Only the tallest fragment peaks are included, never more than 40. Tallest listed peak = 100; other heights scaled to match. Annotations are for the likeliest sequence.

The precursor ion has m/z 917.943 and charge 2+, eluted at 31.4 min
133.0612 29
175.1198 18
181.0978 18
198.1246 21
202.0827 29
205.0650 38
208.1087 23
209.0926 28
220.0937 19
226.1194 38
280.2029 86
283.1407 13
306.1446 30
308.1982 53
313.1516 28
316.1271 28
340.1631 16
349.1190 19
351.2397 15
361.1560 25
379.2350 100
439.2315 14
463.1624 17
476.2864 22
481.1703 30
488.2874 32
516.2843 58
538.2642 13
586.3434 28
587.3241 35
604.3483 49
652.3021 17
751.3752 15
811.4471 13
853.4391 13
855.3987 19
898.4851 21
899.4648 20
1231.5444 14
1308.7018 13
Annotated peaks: {"133.0612": "y1", "220.0937": "y2", "481.1703": "y5", "1231.5444": "y13", "226.1194": "b2", "604.3483": "b6", "202.0827": "y2-H2O", "316.1271": "y4-H2O", "463.1624": "y5-H2O", "855.3987": "y10-CH4SO", "208.1087": "b2-H2O", "209.0926": "b2-NH3", "306.1446": "b3-NH3", "516.2843": "b5-NH3", "587.3241": "b6-NH3", "811.4471": "b8-H2O", "898.4851": "b9-H2O", "899.4648": "b9-NH3", "198.1246": "a2", "205.0650": "int. M(+15.99)G", "283.1407": "int. PQG", "308.1982": "int. PPL", "313.1516": "int. PQS", "340.1631": "int. PQGG", "349.1190": "int. M(+15.99)GGS", "361.1560": "int. GGVM(+15.99)", "379.2350": "int. PPLA", "439.2315": "int. PQGGV", "476.2864": "int. PPPLA", "538.2642": "int. PQSPQ"}
Best candidate: QPPPLAPQSPQGGVM(+15.99)GGSN
Confidence in the match: fairly high
Calculated monoisotopic mass: 1833.8679 Da | Intensity explained: 77% | Backbone bonds with an ion: 5 of 18 | Source protein: Transcriptional coactivator YAP1 (YAP1, P46937) | Position in protein: 281-299 | Termini: one end was not made by the enzyme

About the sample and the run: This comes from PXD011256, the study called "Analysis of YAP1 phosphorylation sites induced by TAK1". Biological source: Homo sapiens. Recorded for this sample: strain: HEK293T; material: cells; genotype: Flag-YAP with HA-TAK1 overexpression; extract: anti-Flag immunoprecipitate (YAP). The digestion used trypsin. MS instrument: LTQ Orbitrap Elite | fragmentation: HCD.